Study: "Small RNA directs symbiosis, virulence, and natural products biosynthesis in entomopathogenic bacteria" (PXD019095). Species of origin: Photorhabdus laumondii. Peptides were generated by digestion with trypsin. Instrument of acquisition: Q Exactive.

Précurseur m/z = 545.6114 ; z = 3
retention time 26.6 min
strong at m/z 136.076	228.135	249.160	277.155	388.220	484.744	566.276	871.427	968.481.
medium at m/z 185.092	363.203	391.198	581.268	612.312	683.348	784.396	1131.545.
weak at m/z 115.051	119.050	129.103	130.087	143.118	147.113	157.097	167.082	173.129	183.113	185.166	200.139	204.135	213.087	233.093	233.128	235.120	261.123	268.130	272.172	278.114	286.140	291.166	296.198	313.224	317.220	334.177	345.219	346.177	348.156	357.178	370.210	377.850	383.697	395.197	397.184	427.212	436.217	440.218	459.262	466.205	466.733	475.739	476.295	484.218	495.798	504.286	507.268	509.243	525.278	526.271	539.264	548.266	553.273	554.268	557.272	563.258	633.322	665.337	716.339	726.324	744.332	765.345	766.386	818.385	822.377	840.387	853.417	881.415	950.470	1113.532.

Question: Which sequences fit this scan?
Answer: GGIYIYPSTASHPSGK
Conf.: 0.99

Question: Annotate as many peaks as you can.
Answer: 136.076: immonium Y, 484.744: y10++, 249.160: int(IY-CO), 968.481: y10, 277.155: int(IY), 566.276: y11++, 228.135: b3, 871.427: y9, 388.220: y4, 784.396: y8, 391.198: b4, 581.268: int(PSTASH), 1131.545: y11, 683.348: y7, 363.203: a4, 612.312: y6, 185.092: int(PS), 233.128: int(YP-CO), 475.739: y10-H2O++, 200.139: a3, 261.123: int(YP), 157.097: int(PS-CO), 383.697: y8-H2O++, 129.103: y1-H2O, 557.272: y11-H2O++, 525.278: y5, 436.217: y9++, 476.295: a5, 950.470: y10-H2O, 204.135: y2, 291.166: y3, 853.417: y9-H2O, 268.130: int(PST-H2O), 286.140: int(PST), 440.218: int(YIY), 147.113: y1, 427.212: y9-H2O++, 130.087: y1-NH3, 504.286: b5, 370.210: y4-H2O, 357.178: int(PSTA), 167.082: int(PS-H2O), 348.156: int(YPS), 766.386: y8-H2O, 115.051: b2, 507.268: y5-H2O, 397.184: int(TASH), 235.120: int(HP), 334.177: int(GIY), 665.337: y7-H2O, 1113.532: y11-H2O

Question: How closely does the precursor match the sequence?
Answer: Taking 545.6106 as the calculated m/z, the error equals +1.4 ppm.

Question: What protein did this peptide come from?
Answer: Fructose-1,6-bisphosphatase class 1 (fbp, Q7MYW6), residues 256 to 271.

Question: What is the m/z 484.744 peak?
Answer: Peak m/z 484.744 -> y10++: the last 10 residues (PSTASHPSGK), charge 2+.

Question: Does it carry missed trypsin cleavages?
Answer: Zero missed sites.